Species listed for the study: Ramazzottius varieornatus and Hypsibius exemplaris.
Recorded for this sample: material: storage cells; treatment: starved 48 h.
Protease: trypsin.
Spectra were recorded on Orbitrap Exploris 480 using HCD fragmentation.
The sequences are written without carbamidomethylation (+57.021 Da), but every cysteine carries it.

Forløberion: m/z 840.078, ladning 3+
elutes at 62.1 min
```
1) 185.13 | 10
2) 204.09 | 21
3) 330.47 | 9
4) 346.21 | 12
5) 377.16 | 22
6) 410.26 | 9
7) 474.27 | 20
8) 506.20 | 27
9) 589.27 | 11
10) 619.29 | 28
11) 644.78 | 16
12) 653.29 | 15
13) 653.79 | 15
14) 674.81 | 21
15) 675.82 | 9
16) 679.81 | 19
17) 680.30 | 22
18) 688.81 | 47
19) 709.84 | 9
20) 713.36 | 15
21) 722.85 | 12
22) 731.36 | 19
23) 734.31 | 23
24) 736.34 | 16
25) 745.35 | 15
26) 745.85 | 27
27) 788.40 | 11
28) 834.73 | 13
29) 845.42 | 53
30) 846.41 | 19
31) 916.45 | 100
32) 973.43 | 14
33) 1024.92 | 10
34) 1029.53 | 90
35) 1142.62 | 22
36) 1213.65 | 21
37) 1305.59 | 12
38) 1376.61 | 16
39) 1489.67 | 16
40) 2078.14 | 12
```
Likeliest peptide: [Gln->pyro-Glu]-QQHELDKEEGQALLADQQGAAQK
Posterior probability: 99%
Elemental formula: C105H168N32O40
Bond coverage: 12 of 22
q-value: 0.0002
Precursor neutral mass: 2517.212 Da
Residues whose order the peaks leave open: Q1-H3, K7-G10, D16-Q18, G19-A20, A21-K23
Peak assignments:
916.45 y9
1029.53 y10
845.42 y8
688.81 b12++
619.29 b5
506.20 b4
734.31 b6
680.30 b12-NH3++
1142.62 y11
377.16 b3
1213.65 y12
474.27 y5
679.81 b12-H2O++
644.78 b11-NH3++
1489.67 b13
736.34 b13-H2O++
1376.61 b12
713.36 y7-NH3
653.79 b11++ 13C
653.29 b11++
745.35 b13++
973.43 b8-H2O
346.21 y3
1305.59 b11
589.27 b10++
185.13 int(AL)